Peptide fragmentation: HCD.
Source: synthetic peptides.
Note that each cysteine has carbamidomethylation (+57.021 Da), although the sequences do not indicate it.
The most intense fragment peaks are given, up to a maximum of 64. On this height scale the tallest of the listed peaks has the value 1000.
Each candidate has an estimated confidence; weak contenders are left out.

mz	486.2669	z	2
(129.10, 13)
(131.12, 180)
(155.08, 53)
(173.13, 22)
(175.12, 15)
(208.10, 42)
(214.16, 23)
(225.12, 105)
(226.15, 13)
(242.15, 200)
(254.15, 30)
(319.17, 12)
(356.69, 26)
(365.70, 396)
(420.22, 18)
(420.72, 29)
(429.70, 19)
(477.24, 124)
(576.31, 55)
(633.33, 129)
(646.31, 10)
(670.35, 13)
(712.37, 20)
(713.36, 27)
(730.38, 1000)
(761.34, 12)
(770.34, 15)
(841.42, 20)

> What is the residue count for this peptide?
Residue count: 10.

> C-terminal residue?
That is arginine (R).

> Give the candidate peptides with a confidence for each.
LQPGVGTSGR
Match confidence: secure, 99%
Not ruled out: -

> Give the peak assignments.
730.38 = y8 | 365.70 = y8^2 | 242.15 = b2 | 633.33 = y7 | 477.24 = y5 | 225.12 = b2-17 | 576.31 = y6 | 155.08 = int PG | 254.15 = int PGV | 420.72 = y9-18^2 | 713.36 = y8-17 | 356.69 = y8-18^2 | 214.16 = a2 | 712.37 = y8-18 | 841.42 = y9-17 | 420.22 = y4 | 175.12 = y1 | 319.17 = y3

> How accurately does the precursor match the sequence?
Theoretical m/z = 486.2671, thus error = -0.4 ppm.